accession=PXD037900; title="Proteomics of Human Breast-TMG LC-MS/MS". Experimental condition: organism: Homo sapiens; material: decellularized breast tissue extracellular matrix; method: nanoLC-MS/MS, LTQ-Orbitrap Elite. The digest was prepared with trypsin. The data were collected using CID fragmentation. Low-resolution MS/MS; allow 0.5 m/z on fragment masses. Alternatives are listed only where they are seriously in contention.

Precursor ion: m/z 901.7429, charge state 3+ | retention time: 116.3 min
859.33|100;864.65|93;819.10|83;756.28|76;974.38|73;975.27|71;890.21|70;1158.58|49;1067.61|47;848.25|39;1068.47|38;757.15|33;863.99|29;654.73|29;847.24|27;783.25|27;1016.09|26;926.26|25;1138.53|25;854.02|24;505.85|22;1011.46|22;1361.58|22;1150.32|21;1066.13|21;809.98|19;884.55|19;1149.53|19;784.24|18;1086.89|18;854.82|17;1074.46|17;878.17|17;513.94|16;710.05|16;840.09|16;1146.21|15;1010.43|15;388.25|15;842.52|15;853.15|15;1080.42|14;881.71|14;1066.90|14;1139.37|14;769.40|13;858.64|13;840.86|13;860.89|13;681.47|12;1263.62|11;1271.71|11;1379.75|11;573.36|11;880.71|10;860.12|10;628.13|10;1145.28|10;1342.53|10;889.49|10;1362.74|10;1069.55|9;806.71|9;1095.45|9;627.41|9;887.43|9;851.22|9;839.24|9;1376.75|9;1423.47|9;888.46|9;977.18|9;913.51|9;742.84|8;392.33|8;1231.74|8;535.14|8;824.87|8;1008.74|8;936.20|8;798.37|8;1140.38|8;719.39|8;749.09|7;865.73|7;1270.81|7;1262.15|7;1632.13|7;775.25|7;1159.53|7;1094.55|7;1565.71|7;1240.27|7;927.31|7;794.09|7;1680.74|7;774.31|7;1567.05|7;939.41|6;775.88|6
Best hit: GAP[+15.9949]GDRGEP[+15.9949]GPP[+15.9949]GPAGFAGPPGADGQP[+15.9949]GAK, probability 0.35 or something unlisted, probability 0.65
Measured neutral mass: 2702.207 Da
Ion assignments: 859.33 y28+++, 819.10 b18++, 756.28 b8, 974.38 y22++, 1158.58 b26++, 1067.61 y24++ or y12, 757.15 b8 M+1, 783.25 b17++, 926.26 b10, 1138.53 y13, 505.85 y11++, 1361.58 b15, 1066.13 b24++, 809.98 b18-H2O++, 1149.53 b26-H2O++, 710.05 b16++, 1010.43 y11, 388.25 y4, 1139.37 y13 M+1, 681.47 b15++, 573.36 y6, 1342.53 y15, 889.49 y20++, 1362.74 b15 M+1, 627.41 b7, 913.51 y10, 1231.74 y27++, 1008.74 b23++, 798.37 y9-H2O, 1094.55 b25++, 1565.71 b17, 927.31 b10 M+1, 1680.74 y19, 774.31 b17-H2O++